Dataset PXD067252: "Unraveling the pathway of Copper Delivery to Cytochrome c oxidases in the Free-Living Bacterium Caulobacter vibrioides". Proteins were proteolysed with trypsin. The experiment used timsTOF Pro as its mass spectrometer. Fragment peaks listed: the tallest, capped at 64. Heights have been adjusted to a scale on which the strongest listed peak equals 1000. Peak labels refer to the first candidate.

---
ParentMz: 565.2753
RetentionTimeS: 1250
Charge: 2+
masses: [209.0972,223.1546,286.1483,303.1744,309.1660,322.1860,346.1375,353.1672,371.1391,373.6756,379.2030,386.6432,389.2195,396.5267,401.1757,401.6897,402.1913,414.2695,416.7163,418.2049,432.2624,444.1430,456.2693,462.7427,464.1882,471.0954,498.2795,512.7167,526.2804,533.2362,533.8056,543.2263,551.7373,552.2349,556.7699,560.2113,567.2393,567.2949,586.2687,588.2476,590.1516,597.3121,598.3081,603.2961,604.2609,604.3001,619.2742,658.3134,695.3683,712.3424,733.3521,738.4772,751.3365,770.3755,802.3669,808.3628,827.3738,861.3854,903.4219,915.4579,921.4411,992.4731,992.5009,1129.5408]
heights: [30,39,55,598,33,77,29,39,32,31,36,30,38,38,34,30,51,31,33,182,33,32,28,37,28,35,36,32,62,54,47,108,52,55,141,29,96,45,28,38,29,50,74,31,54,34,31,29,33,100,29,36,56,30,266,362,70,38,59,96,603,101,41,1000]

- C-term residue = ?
  Residue: arginine (R).

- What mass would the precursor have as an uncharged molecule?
  Applying (m/z − 1.00728) × 2 yields 1128.536 Da.

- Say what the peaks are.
  303.1744 (y2 +QR), 418.2049 (y3 +D), 533.2362 (y4 +D), 604.2609 (y5 +A), 751.3365 (y6 +F), 808.3628 (y7 +G), 921.4411 (y8 +L), 992.4731 (y9 +A), 322.1860 (b3 +HAL), 379.2030 (b4 +G), 526.2804 (b5 +F), 597.3121 (b6 +A), 712.3424 (b7 +D), 827.3738 (b8 +D), 286.1483 (y2-17), 401.1757 (y3-17), 586.2687 (y5-18), 903.4219 (y8-18), 498.2795 (a5), 556.7699 (precursor-17^2), 1129.5408 (precursor), 389.2195 (int. ALGF)

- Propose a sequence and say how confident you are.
    HALGFADDQR 99%

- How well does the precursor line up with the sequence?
  The expected m/z is 565.2729, making the error +4.3 ppm.

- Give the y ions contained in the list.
  y2, y3, y4, y5, y6, y7, y8 and y9.

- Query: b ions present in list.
  b3, b4, b5, b6, b7 and b8.

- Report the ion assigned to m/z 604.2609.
  Peak at m/z 604.2609, assigned y5: the last 5 residues (ADDQR), charge 1+.